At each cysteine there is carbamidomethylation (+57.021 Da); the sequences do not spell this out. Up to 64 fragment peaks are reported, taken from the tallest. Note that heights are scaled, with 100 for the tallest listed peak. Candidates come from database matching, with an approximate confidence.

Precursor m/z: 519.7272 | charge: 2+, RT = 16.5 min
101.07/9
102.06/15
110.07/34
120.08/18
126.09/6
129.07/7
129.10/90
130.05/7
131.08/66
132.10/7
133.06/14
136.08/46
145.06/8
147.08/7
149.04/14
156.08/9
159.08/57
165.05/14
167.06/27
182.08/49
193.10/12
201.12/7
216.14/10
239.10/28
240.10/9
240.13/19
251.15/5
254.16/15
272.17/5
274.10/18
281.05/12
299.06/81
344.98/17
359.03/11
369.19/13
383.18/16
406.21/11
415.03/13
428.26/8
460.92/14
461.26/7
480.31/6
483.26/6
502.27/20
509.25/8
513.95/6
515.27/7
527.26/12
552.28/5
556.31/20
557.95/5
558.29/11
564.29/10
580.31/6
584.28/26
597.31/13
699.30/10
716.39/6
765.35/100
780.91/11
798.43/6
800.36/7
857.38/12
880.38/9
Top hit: SADPRDGTGY [almost certain]
Elemental formula: C42H63N13O18
Monoisotopic mass: 1037.4414 Da
Intensity explained: 41%
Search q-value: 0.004
From protein: Glutathione S-transferase LANCL1 (LANCL1, O43813)
Protein positions: 53-62
Species: Homo sapiens
Observed mass: 1037.440 Da
Specificity: one end was not made by the enzyme
Labelled peaks:
  131.08 a2+
  136.08 immonium Y
  159.08 b2+
  182.08 y1+
  239.10 y2+
  274.10 b3+
  369.19 internal DPR
  383.18 y7++
  509.25 b5-H2O+
  527.26 b5+
  584.28 internal PRDGTG
  699.30 b7+
  765.35 y7+
  800.36 b8+
  857.38 b9+
  880.38 y8+

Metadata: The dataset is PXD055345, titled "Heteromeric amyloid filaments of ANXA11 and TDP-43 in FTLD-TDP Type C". Source species: Homo sapiens. The sample: material: prefrontal cortex, sarkosyl-insoluble filament extract; clinical group: FTLD-TDP type C; extract: sarkosyl-insoluble, chymotrypsin digest; fraction: 1. Protease: chymotrypsin. Which instrument and fragmentation? Q Exactive Plus and HCD.